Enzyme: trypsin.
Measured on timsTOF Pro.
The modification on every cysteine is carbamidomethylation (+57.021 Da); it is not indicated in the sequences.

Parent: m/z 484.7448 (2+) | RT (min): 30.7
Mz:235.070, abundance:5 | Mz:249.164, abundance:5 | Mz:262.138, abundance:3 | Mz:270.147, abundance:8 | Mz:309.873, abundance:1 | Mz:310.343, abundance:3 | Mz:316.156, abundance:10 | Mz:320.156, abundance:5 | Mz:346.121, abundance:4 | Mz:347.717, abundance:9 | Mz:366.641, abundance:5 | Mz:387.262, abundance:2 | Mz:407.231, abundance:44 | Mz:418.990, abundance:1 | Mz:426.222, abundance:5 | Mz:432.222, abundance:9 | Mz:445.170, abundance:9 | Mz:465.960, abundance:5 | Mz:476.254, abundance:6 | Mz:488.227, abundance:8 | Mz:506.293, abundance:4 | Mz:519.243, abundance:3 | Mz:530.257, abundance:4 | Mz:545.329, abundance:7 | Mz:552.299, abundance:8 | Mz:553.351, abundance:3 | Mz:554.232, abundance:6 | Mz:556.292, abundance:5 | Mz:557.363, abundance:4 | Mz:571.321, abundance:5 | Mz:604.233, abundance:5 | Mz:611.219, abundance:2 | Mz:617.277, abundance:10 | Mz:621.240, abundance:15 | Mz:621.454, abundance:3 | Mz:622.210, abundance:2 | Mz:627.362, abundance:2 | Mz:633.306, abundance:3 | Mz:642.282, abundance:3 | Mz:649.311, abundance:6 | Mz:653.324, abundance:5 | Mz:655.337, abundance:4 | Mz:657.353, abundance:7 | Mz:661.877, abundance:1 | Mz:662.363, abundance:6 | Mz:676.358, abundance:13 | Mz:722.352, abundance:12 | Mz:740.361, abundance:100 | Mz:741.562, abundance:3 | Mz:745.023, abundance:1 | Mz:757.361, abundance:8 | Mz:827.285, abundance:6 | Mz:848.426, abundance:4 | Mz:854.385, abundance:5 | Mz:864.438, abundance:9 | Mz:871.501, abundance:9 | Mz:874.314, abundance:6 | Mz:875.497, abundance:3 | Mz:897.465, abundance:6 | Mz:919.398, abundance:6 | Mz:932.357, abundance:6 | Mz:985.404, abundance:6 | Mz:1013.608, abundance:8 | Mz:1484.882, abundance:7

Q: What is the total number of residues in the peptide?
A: Residues: 8.

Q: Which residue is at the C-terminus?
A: That is lysine (K).

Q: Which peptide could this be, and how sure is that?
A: DISM[+15.9949]VPYK
Confidence: good, 95%
Alternative assignments: none

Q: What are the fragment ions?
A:
316.156  b3
407.231  y3
445.170  b4-H2O
506.293  y4
653.324  y5
722.352  y6-H2O
740.361  y6

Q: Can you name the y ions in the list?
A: y3, y4, y5 and y6.

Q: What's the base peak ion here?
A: m/z 740.361, ion y6, the last 6 residues (SMVPYK), charge 1+.

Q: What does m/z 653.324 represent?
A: The signal at m/z 653.324 corresponds to y5, namely the last 5 residues (MVPYK), charge 1+.

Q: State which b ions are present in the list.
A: b3.